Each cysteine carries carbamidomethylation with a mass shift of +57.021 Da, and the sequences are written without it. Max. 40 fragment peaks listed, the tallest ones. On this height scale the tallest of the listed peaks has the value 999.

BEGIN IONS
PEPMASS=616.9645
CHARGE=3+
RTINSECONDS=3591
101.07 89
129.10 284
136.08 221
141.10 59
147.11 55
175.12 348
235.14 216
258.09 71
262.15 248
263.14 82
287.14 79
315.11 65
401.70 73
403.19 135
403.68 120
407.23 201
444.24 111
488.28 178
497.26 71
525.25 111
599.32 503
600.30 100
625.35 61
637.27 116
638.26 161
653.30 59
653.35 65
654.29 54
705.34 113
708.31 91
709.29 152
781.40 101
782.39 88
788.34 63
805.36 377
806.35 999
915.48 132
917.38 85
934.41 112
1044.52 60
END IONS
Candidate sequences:
#1 VYKPCGPIQPATCN[+0.9840]SR (confidence 80%)
#2 VYKPCGPIQ[+0.9840]PATCNSR (confidence 15%)
Species: Homo sapiens
Peak labels (best match):
806.35 → y7
175.12 → y1
262.15 → y2
136.08 → imm(Y)
235.14 → a2
488.28 → b4
638.26 → y5
709.29 → y6
915.48 → b8
403.68 → y7(2+)
705.34 → b6
934.41 → y8
525.25 → int PCGPI
101.07 → imm(Q)
917.38 → y8-NH3
263.14 → b2
401.70 → b7(2+)
258.09 → int PC
315.11 → int PCG
788.34 → y7-H2O

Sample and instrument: Organism: Homo sapiens. Conditions of this sample: material: stimulated saliva; extract: LysC and trypsin digest; method: nano-LC C18 reversed phase, Q Exactive HF, top12 DDA HCD. The peptides result from digestion with trypsin. Fragmentation method: HCD.